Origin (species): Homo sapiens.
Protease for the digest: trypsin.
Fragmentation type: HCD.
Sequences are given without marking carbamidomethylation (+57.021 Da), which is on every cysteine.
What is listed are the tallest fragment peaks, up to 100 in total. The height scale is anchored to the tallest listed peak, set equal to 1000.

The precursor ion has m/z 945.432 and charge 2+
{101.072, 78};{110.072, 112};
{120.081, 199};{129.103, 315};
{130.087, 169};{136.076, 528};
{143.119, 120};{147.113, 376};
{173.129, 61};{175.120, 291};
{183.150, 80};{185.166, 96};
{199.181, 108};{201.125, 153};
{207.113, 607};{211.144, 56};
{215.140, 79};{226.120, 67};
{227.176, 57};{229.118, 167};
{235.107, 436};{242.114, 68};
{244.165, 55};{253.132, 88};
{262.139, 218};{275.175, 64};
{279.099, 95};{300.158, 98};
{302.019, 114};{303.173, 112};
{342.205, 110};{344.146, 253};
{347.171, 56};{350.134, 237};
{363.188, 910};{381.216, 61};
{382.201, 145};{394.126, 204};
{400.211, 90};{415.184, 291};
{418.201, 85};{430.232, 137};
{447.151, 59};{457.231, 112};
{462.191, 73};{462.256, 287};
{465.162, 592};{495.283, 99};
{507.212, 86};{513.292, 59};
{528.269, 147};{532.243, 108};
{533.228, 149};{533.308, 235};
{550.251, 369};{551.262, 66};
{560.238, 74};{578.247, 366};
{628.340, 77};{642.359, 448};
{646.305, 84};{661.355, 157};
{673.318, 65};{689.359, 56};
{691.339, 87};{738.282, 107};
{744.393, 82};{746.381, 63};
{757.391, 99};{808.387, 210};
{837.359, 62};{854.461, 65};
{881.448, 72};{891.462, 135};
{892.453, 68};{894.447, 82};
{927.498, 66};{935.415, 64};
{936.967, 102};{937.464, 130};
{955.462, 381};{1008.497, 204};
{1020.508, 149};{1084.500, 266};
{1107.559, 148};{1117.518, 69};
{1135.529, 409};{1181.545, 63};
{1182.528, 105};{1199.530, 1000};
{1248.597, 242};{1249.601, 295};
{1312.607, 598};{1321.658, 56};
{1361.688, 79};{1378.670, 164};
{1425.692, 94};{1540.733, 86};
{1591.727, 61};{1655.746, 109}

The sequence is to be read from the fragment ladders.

The precursor has m/z 945.432 and charge 2+, which gives a neutral mass of 1888.849 Da.

y ions: C-terminus first, starting mass water plus a proton (19.018):
y1 147.113: +128.095 = K
y2 262.139: +115.026 = D
y3 363.188: +101.049 = T
y4 462.256: +99.068 = V
y6 661.355: +199.099 = a mass that would fit A + Q
y7 808.387: +147.032 = M(+15.99)
y8 955.462: +147.075 = F
y9 1084.500: +129.038 = E
y10 1199.530: +115.030 = D
y11 1312.607: +113.077 = L/I
y12 1425.692: +113.085 = L/I
y13 1540.733: +115.041 = D
y14 1655.746: +115.013 = D
From: last y ion; to: whole peptide (MH+); difference: 234.11 = a mass that would fit A + Y, or F + S, or H + P

b series, read from the N-terminus, starting from a proton (1.007):
b2 235.107: +234.100 = a mass that would fit A + Y, or F + S, or H + P
b3 350.134: +115.027 = D
b4 465.162: +115.028 = D
b5 578.247: +113.085 = L/I
b6 691.339: +113.092 = L/I
b8 935.415: +244.076 = a mass that would fit D + E, or M(+15.99) + P

From these steps alone: (234.100 Da)DDLLDEFM(+15.99)(199.099 Da)VTDK. Leu and Ile weigh the same, so both are written L.

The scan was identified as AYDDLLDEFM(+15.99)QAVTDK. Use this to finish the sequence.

AY accounts for the 234.100 gap (calc. 234.100).
QA accounts for the 199.099 gap (calc. 199.096).
Peptide mass: 1888.840 Da (calculated).

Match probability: 99%
Marked peaks:
101.072 → immonium Q
120.081 → immonium F
129.103 → y1-H2O
130.087 → y1-NH3
136.076 → immonium Y
147.113 → y1
173.129 → VT-CO internal
199.181 → LL-CO internal
201.125 → VT internal
207.113 → a2
227.176 → LL internal
229.118 → DL internal
235.107 → b2
262.139 → y2
279.099 → YD internal
342.205 → DLL internal
344.146 → DDL internal
350.134 → b3
363.188 → y3
394.126 → YDD internal
447.151 → b4-H2O
457.231 → DDLL internal
462.256 → y4
465.162 → b4
507.212 → YDDL internal
550.251 → a5
560.238 → b5-H2O
578.247 → b5
661.355 → y6
673.318 → b6-H2O
691.339 → b6
744.393 → y7-CH4SO
808.387 → y7
891.462 → y8-CH4SO
935.415 → b8
955.462 → y8
1084.500 → y9
1135.529 → y10-CH4SO
1199.530 → y10
1312.607 → y11
1361.688 → y12-CH4SO
1425.692 → y12
1540.733 → y13
1655.746 → y14